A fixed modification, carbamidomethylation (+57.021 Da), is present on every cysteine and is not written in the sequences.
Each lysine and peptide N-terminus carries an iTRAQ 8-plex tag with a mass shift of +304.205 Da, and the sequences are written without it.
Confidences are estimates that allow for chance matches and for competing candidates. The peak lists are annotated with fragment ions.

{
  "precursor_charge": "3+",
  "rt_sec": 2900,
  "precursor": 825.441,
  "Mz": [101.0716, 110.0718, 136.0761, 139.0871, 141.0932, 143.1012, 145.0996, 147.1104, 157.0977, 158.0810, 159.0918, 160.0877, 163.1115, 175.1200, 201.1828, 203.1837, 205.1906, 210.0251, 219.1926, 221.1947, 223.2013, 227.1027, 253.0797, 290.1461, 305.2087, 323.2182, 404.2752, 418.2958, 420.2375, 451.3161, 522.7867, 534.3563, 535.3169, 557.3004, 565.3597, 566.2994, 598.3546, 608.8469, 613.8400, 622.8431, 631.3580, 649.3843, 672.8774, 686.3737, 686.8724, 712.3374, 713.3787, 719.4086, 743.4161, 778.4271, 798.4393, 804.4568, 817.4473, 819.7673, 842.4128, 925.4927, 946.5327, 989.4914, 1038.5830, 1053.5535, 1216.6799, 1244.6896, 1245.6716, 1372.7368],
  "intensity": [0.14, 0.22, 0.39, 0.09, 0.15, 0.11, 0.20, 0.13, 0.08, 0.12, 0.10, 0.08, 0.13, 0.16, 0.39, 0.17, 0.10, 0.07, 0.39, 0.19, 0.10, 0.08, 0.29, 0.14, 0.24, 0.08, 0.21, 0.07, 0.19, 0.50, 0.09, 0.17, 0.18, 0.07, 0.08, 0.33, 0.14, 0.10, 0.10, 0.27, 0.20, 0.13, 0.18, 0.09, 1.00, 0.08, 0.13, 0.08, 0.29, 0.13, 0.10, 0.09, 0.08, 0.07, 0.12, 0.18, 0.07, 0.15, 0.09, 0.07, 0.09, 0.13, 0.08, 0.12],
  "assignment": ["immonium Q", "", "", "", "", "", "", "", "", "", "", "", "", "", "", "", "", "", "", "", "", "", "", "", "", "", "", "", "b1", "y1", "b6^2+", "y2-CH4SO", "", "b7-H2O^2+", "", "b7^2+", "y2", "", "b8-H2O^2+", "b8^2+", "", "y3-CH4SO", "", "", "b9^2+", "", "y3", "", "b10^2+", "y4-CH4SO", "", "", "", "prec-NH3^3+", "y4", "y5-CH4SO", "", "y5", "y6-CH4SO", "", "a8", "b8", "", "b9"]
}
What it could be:
1) DRPIEESLQLFEDM(+15.99)K	99%
Chemical formula: C94[13C]14H176N26[15N]2O35S; Theoretical neutral mass: 2473.2984 Da; Intensity explained: 44%; Bonds covered: 10 of 14; Protein's organism: Penaeus vannamei; Precursor neutral mass: 2473.301 Da; Order not fixed by the main ion series: R2-E6

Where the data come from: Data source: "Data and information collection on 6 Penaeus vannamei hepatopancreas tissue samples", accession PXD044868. The sample was sourced from Penaeus vannamei. Sample conditions: material: hepatopancreas; treatment: white spot syndrome virus infection; time: 12 h post infection. The protease here was trypsin. Spectra from Q Exactive HF.